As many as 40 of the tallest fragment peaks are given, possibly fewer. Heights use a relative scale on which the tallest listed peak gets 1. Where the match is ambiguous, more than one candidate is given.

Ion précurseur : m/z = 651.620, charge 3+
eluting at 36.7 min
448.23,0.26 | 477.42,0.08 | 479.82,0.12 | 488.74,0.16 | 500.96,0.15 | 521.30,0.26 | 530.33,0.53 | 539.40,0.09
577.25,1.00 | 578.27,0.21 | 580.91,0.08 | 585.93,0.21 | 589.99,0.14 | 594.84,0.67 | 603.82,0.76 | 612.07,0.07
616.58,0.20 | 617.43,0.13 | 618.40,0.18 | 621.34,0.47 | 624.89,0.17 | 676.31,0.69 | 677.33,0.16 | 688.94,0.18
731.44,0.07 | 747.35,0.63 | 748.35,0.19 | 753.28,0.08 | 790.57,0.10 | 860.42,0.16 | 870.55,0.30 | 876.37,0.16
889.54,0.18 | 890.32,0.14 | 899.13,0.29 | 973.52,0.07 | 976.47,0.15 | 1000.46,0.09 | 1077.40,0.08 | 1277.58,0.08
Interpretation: [Carbamidomethyl]-VGC[Carbamidomethyl]DREDSTEAVEC[Carbamidomethyl]LR - likely
Measured neutral mass: 1951.838 Da
Ions assigned:
mz,ion
577.25,y4
603.82,b10²⁺
676.31,y5
594.84,b10-H2O²⁺
747.35,y6
530.33,b9-H2O²⁺
870.55,y14²⁺
899.13,y15²⁺
448.23,y3
578.27,y4 iso1
748.35,y6 iso1
688.94,b12²⁺
876.37,y7
677.33,y5 iso1
488.74,b8²⁺
976.47,b8
479.82,b8-H2O²⁺
790.57,y13²⁺
539.40,b9²⁺
753.28,b13²⁺
1077.40,b9
1277.58,b11
580.91,y14³⁺

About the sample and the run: Species listed for the study: Mus musculus and Rattus norvegicus. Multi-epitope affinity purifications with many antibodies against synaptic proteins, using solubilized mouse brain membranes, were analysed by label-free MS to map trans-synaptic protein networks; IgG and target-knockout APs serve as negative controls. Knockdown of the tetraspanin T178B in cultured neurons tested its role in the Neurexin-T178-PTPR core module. Conditions of this sample: material: brain membrane fraction; treatment: affinity purification with anti-GBRA1; method: Orbitrap Elite, CID top10. Proteins were subjected to digestion with trypsin. Fragments were measured at unit resolution, so match them within 0.5 m/z.